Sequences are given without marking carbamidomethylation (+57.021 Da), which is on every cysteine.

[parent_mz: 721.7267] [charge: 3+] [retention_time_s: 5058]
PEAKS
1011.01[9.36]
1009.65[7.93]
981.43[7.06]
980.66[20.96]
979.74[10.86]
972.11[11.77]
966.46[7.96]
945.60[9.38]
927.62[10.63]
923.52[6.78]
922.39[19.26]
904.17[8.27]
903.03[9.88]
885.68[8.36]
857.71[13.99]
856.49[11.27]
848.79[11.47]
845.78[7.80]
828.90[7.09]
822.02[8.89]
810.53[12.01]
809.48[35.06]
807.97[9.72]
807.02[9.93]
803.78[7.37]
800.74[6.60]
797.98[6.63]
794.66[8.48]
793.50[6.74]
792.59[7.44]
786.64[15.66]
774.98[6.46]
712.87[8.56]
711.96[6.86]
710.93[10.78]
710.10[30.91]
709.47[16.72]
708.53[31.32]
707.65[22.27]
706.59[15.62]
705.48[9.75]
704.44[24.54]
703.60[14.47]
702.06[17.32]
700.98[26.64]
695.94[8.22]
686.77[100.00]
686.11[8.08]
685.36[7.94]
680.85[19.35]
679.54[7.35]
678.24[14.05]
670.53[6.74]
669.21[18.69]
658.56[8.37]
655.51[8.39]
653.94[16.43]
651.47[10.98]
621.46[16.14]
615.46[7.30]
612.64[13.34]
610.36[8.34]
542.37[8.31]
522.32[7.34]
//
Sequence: AVEKLSVEALNSLTGEFK(carb)GK 40%
Identified fragments:
522.32	y4
621.46	b12++
651.47	y5
678.24	b13++
708.53	y6
710.10	y13-H2O++
809.48	y7
810.53	y7 iso1
856.49	b8
922.39	y8
923.52	y8 iso1
927.62	b9
980.66	b18++
1009.65	y9

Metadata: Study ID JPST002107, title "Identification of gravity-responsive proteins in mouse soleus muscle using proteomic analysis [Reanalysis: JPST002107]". The sample originates from Mus musculus. Sample conditions: strain: C57BL/6J; material: soleus muscle; treatment: hypergravity. The enzyme used for digestion was trypsin. Instrument | LTQ Orbitrap Elite. Fragments were measured at unit resolution, so match them within 0.5 m/z.